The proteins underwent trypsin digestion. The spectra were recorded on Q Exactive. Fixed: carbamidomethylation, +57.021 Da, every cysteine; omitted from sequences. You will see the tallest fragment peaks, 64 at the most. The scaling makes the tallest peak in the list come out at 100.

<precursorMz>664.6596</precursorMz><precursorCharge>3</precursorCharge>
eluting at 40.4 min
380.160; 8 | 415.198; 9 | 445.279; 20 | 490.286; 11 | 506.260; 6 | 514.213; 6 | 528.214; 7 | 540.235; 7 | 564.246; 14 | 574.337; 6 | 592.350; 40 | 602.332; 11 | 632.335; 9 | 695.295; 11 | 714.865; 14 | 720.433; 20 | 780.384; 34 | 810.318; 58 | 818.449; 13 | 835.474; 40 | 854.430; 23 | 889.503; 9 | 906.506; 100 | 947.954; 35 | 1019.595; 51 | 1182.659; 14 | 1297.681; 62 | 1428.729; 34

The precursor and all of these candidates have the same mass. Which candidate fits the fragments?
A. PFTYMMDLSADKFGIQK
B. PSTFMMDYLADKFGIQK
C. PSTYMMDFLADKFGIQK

B
A count of matched b and y ions gives 6 for A, 15 for B and 7 for C.

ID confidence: 0.99
Matched peaks: {"y8": 906.51, "y11": 1297.68, "b7": 810.32, "y9": 1019.60, "y5": 592.35, "y7": 835.47, "y16++": 947.95, "y13++": 780.38, "y12": 1428.73, "y6": 720.43, "y4": 445.28, "y10": 1182.66, "b5": 564.25, "y12++": 714.87, "y7-NH3": 818.45, "b6": 695.30, "b4-H2O": 415.20}